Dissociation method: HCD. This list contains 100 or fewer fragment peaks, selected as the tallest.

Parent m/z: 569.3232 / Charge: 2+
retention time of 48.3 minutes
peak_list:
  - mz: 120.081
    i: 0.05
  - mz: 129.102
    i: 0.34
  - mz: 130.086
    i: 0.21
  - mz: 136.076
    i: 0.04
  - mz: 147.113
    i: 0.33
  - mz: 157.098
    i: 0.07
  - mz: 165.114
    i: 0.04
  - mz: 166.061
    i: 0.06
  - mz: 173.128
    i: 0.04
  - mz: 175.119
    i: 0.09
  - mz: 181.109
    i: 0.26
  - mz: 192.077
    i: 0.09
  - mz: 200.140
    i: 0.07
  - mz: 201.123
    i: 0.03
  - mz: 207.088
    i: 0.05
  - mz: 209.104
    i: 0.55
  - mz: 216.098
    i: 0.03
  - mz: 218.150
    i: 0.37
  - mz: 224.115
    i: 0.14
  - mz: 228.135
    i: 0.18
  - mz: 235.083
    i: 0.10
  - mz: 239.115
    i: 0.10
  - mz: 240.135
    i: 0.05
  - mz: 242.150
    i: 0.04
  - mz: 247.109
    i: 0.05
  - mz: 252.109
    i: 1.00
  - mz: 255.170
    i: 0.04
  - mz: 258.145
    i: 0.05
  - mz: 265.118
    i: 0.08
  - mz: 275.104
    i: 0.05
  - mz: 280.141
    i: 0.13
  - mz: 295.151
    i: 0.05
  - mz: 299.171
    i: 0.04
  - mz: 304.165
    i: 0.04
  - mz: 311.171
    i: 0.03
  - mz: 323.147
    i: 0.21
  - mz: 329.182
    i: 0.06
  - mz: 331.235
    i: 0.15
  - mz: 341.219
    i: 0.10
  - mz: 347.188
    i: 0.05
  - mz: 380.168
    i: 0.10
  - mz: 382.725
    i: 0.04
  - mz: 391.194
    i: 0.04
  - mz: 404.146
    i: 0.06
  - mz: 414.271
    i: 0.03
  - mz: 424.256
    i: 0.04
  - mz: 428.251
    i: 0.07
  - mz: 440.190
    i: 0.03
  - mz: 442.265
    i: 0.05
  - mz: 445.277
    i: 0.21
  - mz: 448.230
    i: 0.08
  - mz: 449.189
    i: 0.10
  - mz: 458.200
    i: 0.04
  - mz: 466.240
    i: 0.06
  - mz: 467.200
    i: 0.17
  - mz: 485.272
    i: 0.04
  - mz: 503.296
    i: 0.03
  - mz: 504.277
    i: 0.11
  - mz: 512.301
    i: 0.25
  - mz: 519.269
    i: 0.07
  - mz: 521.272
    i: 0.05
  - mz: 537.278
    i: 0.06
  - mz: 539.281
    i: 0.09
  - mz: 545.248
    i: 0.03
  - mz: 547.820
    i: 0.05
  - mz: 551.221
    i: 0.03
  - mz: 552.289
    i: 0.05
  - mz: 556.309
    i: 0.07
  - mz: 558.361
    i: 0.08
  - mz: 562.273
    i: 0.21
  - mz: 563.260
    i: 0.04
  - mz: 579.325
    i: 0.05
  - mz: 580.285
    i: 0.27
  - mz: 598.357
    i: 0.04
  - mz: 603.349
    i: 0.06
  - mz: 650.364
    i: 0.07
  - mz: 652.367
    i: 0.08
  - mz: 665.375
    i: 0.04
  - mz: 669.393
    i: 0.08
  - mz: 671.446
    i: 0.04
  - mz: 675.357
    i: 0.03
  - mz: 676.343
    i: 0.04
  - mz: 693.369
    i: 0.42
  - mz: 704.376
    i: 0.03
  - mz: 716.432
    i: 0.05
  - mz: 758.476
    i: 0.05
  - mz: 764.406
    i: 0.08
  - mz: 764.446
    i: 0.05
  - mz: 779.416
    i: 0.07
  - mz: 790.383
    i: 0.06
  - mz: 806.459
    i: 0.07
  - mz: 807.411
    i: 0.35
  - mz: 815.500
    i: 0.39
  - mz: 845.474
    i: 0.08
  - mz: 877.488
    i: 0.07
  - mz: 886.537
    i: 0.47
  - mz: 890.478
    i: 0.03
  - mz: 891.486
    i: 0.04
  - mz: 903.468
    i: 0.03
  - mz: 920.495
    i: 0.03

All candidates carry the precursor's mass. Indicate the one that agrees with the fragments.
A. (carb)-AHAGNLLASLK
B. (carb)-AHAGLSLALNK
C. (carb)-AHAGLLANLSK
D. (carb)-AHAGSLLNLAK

Candidate D: (carb)-AHAGSLLNLAK.

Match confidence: near certain, 99%
Identified fragments:
147.113: y1
218.150: y2
331.235: y3
445.277: y4
558.361: y5
671.446: y6
758.476: y7
815.500: y8
886.537: y9
512.301: y10^2
252.109: b2
323.147: b3
380.168: b4
467.200: b5
580.285: b6
693.369: b7
347.188: b7^2
807.411: b8
920.495: b9
129.102: y1-H2O
130.086: y1-NH3
200.140: y2-H2O
201.123: y2-NH3
428.251: y4-NH3
503.296: y10-H2O^2
449.189: b5-H2O
562.273: b6-H2O
675.357: b7-H2O
790.383: b8-NH3
903.468: b9-NH3
224.115: a2
295.151: a3
552.289: a6
665.375: a7
779.416: a8
181.109: int HA-CO
209.104: int HA
216.098: int AGS
228.135: int LN
240.135: int GSL-H2O
258.145: int GSL
299.171: int NLA
329.182: int AGSL
341.219: int LLN